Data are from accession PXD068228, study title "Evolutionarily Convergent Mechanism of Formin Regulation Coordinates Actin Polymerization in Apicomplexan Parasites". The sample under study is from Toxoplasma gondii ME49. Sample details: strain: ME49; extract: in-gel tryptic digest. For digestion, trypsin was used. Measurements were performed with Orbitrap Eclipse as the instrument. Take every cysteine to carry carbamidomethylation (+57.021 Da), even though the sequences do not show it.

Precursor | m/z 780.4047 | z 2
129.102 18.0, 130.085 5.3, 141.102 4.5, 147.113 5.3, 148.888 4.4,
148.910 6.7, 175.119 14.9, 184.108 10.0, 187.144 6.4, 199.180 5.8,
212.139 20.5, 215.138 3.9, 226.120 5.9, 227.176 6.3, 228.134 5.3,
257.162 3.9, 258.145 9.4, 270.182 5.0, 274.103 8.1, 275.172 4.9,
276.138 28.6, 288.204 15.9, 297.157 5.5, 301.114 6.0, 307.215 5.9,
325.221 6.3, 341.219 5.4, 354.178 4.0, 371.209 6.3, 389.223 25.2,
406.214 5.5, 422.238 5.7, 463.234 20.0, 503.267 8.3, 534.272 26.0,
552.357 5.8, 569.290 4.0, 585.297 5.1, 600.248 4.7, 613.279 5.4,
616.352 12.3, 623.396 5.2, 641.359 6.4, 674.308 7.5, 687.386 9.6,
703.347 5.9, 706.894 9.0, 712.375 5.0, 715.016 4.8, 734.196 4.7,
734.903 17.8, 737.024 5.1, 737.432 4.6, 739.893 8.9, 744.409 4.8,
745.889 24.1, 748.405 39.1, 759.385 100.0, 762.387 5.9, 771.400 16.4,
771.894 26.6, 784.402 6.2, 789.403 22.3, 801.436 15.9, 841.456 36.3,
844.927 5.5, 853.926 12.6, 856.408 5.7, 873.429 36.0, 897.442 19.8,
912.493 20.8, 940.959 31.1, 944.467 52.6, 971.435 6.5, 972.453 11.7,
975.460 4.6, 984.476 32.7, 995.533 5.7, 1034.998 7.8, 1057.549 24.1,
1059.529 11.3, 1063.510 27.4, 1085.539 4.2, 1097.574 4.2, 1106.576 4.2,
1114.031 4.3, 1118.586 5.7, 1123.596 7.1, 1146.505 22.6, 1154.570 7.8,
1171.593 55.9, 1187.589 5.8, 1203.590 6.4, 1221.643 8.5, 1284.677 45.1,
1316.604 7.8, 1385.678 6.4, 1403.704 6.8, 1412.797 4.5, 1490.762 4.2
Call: M[+15.9949]KLNLANPQAGMQK (prob. 0.99)
Modified residues: oxidation on M1 | Molecular formula: C65H114N20O20S2 | Bonds covered: 12 of 13 | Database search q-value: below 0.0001 | Protein's organism: Toxoplasma gondii | Neutral mass: 1558.795 Da
Explained peaks:
147.113  y1
275.172  y2
406.214  y3
463.234  y4
534.272  y5
759.385  y7
873.429  y8
944.467  y9
1057.549  y10
1171.593  y11
1284.677  y12
706.894  y13(2+)
276.138  b2
389.223  b3
503.267  b4
616.352  b5
687.386  b6
801.436  b7
1097.574  b10
129.102  y1-18
130.085  y1-17
257.162  y2-18
258.145  y2-17
856.408  y8-17
1154.570  y11-17
212.139  b2-64
371.209  b3-18
737.432  b7-64
784.402  b7-17
569.290  b11-17(2+)
1221.643  b12-64
748.405  precursor-64(2+)
771.400  precursor-18(2+)
771.894  precursor-17(2+)
226.120  internal-PQ
228.134  internal-LN
297.157  internal-PQA
341.219  internal-LNL
354.178  internal-PQAG
613.279  internal-PQAGMQ